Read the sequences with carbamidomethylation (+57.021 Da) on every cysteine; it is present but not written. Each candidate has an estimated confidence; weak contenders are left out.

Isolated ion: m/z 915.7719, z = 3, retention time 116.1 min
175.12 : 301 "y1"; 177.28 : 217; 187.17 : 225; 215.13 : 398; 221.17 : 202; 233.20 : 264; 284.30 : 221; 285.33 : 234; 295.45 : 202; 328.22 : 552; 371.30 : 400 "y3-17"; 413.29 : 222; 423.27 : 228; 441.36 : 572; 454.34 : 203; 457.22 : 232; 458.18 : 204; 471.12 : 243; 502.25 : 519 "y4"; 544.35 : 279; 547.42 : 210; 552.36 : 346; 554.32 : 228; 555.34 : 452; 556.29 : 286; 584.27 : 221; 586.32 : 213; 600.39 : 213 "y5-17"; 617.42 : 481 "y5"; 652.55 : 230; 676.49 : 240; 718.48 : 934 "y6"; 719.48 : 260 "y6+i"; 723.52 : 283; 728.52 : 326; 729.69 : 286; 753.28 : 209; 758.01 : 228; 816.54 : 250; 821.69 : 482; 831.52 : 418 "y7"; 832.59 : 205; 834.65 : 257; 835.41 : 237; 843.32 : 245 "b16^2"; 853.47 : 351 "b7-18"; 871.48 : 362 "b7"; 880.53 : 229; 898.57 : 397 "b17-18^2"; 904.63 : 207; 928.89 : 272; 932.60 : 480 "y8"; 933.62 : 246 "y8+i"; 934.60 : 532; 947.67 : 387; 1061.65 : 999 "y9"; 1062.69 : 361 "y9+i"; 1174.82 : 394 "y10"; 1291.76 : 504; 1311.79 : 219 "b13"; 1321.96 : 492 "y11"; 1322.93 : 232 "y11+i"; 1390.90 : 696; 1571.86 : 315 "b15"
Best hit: EQTYEGYGPGGTAIFIETLTDNVNR 0.99
Monoisotopic mass: 2744.2930 Da; Error: +0.3 ppm; Explained intensity: 40%; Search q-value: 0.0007; From protein: Probable transcriptional regulatory protein DR_2548 (DR_2548, Q9RRE4); Observed mass: 2744.294 Da

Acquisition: Enzymatic digestion was performed using trypsin. The method of fragmentation was HCD. Expect fragment mass errors of up to 0.5 m/z.